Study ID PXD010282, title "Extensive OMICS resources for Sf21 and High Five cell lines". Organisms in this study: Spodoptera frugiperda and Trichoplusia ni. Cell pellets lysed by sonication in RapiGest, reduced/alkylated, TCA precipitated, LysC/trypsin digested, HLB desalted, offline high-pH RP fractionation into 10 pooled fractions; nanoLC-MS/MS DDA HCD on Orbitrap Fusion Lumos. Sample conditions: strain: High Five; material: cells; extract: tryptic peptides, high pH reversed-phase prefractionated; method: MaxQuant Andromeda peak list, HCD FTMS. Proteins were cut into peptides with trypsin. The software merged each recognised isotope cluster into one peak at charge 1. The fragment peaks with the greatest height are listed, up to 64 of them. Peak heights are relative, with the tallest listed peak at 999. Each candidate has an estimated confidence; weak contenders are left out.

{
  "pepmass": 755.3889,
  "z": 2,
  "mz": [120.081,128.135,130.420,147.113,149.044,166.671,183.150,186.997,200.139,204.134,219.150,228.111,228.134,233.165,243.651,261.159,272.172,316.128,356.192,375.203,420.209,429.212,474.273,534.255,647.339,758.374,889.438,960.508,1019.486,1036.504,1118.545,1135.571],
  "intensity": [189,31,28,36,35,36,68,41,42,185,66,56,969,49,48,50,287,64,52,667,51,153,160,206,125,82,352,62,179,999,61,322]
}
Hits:
  [Carbamyl]-ALFVFNQLNSEGK (prob. 90%)
Modifications: carbamylation on the N-terminus
Mass error: +0.6 ppm
Matched intensity: 83%
Cleavages seen: 9 of 12
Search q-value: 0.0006
Taxon: Trichoplusia ni
Residues the ladder does not order: A1-L2, N6-Q7, S10-E11
Assignments:
120.081 → F immonium
147.113 → y1
200.139 → a2
204.134 → y2
228.134 → b2
233.165 → int(LF-CO)
261.159 → int(LF)
356.192 → int(NQL)
375.203 → b3
420.209 → y4
474.273 → b4
534.255 → y5
647.339 → y6
758.374 → y7-NH3
889.438 → y8
1019.486 → y9-NH3
1036.504 → y9
1118.545 → y10-NH3
1135.571 → y10